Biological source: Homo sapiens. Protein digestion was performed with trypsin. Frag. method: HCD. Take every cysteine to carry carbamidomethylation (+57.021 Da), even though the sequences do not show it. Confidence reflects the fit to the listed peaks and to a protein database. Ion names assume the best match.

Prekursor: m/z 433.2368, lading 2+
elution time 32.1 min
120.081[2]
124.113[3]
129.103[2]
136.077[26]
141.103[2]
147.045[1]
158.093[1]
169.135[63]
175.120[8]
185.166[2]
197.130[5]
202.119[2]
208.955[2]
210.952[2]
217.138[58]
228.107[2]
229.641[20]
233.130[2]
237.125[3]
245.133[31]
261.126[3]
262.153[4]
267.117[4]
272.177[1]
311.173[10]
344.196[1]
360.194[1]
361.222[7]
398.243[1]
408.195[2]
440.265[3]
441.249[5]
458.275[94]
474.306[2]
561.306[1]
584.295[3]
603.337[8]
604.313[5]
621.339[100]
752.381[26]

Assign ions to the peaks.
{"immonium Y": 136.077, "y1-17": 158.093, "internal PV-28": 169.135, "y1": 175.120, "internal PV": 197.130, "a2": 217.138, "y4^2+": 229.641, "internal YP-28": 233.130, "b2": 245.133, "internal YP": 261.126, "y2": 262.153, "y5^2+": 311.173, "y3-17": 344.196, "internal YPV": 360.194, "y3": 361.222, "b3": 408.195, "y4-18": 440.265, "y4-17": 441.249, "y4": 458.275, "y5": 621.339, "y6": 752.381}

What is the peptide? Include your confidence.
1. LMYPVSR (0.99)

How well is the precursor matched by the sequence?
Expected m/z 433.2337; deviation +7.3 ppm.

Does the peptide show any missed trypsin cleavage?
Missed cleavages: none.

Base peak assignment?
m/z 621.339 is assigned as y5, that is, the last 5 residues (YPVSR), charge 1+.

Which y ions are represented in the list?
y1, y2, y3, y4, y5 and y6.